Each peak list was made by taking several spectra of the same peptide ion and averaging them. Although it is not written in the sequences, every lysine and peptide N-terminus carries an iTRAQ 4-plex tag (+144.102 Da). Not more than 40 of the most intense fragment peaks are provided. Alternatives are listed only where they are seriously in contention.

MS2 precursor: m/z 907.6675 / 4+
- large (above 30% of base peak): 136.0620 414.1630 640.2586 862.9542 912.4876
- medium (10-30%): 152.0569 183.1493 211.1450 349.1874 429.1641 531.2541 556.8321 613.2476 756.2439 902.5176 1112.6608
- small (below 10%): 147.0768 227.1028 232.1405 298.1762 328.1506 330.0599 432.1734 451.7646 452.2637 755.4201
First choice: SPSDVKPLPSPDTDVPLS[Phospho]SVEIENPETS[Phospho]DQ - 25%; SPSDVKPLPSPDTDVPLSS[Phospho]VEIENPETS[Phospho]DQ - 25%; SPSDVKPLPSPDTDVPLS[Phospho]SVEIENPET[Phospho]SDQ - 15%; SPSDVKPLPSPDTDVPLSS[Phospho]VEIENPET[Phospho]SDQ - 10%; something else - 25%
Fragment annotation (first sequence):
ion	m/z
y1	147.0768
int PL-28	183.1493
int PL	211.1450
int PE	227.1028
b1	232.1405
int LPS	298.1762
int PET	328.1506
int PDTD	429.1641
y4-98	432.1734
b6(2+)	451.7646
b6(2+) iso1	452.2637
b4	531.2541
b8(2+)	556.8321
int PSPDTD	613.2476
y6	756.2439
b14(2+)	862.9542
b6	902.5176
b15(2+)	912.4876
b8	1112.6608

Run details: The material is from Plasmodium falciparum. The technique used to fragment the peptides was HCD.